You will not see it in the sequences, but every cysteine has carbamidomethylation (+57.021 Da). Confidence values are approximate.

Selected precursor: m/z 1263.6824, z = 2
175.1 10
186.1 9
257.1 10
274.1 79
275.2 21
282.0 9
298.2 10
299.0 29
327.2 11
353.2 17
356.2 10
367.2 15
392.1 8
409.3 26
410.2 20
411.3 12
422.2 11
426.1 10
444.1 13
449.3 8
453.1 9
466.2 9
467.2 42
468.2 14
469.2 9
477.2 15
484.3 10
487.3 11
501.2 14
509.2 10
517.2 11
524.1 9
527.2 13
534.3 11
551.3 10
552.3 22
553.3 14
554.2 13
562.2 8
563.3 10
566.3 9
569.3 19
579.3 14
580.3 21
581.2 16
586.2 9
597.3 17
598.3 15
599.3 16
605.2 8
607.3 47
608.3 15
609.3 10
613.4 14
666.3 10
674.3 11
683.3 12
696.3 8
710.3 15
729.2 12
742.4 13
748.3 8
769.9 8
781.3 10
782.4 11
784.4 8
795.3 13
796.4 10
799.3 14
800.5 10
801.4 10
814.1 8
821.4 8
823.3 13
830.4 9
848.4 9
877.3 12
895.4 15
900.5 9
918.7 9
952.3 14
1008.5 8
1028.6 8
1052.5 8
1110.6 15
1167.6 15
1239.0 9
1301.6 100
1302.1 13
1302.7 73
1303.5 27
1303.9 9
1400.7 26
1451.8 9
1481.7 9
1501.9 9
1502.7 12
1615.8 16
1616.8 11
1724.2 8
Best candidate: QGIQGISDIITVPGLVNVDFADVR, very high
Monoisotopic mass: 2525.3490 Da
Mass error: +0.5 ppm
Explained intensity: 39%
Backbone bonds with an ion: 12 of 23
Organism: Trichodesmium erythraeum
Neutral mass: 2525.350 Da
Order not shown by the fragments: Q1-G2, Q4-G5, S7-D8, P13-N17, V18-D19, F20-D22
Fragment ions: {"175.1": "y1", "186.1": "b2", "257.1": "y2-NH3", "274.1": "y2", "282.0": "b3-NH3", "299.0": "b3", "409.3": "b4-H2O", "466.2": "b5-H2O", "467.2": "b5-NH3", "468.2": "b5-NH3 M+1", "484.3": "b5", "569.3": "a6", "579.3": "b6-H2O", "580.3": "b6-NH3", "597.3": "b6", "607.3": "y5", "608.3": "y5 M+1", "666.3": "b7-H2O", "781.3": "b8-H2O", "782.4": "b8-NH3", "799.3": "b8", "821.4": "y7", "895.4": "b9-NH3", "1008.5": "b10-NH3", "1301.6": "y12", "1400.7": "y13", "1501.9": "y14"}

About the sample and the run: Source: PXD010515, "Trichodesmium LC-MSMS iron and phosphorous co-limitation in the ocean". This one is from Trichodesmium erythraeum IMS101. Recorded for this sample: strain: IMS101. Digestion was done with trypsin. Source instrument: Orbitrap Fusion. The fragment scans are low resolution (about ±0.5 m/z).